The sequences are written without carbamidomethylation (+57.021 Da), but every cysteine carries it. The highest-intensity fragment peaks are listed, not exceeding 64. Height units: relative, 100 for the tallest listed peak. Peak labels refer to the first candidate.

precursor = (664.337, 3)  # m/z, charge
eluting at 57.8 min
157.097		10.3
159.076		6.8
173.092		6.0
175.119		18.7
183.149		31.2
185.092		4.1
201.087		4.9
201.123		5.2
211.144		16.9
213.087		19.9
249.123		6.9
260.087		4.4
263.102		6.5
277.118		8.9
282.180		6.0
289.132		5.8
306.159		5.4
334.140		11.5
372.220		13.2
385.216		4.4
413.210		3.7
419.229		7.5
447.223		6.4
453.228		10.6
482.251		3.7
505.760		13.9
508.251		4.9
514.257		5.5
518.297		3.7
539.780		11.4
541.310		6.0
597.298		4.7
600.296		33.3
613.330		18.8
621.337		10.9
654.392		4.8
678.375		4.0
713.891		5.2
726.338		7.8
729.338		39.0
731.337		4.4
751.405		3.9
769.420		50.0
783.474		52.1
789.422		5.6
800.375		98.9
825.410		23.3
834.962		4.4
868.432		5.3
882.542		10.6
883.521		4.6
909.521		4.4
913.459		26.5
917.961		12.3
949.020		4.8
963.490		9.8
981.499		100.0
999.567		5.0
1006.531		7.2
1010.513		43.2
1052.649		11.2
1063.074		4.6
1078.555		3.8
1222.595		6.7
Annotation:
y1 +R	175.119
y2 +M	306.159
y3 +F	453.228
y4 +F	600.296
y5 +E	729.338
y6 +A	800.375
y7 +L	913.459
y8 +P	1010.513
y8(2+)	505.760
y10 +PD	1222.595
y14(2+)	868.432
y15(2+) +V	917.961
b2 +GV	157.097
b5 +VER	541.310
b6 +I	654.392
b7 +D	769.420
b9 +PD	981.499
b10 +P	1078.555
b10(2+)	539.780
y2-17	289.132
b7-18	751.405
b9-18	963.490
b9-18(2+)	482.251
internal AE-28	173.092
internal PL-28	183.149
internal DP-28	185.092
internal AE	201.087
internal PL	211.144
internal DP	213.087
internal EF-28	249.123
internal EF	277.118
internal PLA	282.180
Top candidate: GVVERIDPDPLAEFFMR
How sure: 99%
Alternative assignments: -
Modifications: none
Molecular formula: C90H139N23O26S
Source protein: Pyridoxamine 5'-phosphate oxidase N-terminal domain-containing protein (FRAAL1619, Q0RQA2)
Location: 81-97
Precursor neutral mass: 1989.989 Da
Looks chimeric with: HDVGVIPWSPLAGGWLTGK/3 at m/z 664.02, with b5 508.251, b6 621.337, y8 789.422, y10 999.567

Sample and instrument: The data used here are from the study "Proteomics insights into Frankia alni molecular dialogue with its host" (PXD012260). The sample analysed here came from Frankia alni ACN14a. Proteins briefly run into SDS-PAGE, excised as a single band, trypsin-digested; peptides analysed by nanoLC-MS/MS on a Q Exactive HF. Conditions of this sample: strain: ACN14a. Peptides were generated by digestion with trypsin.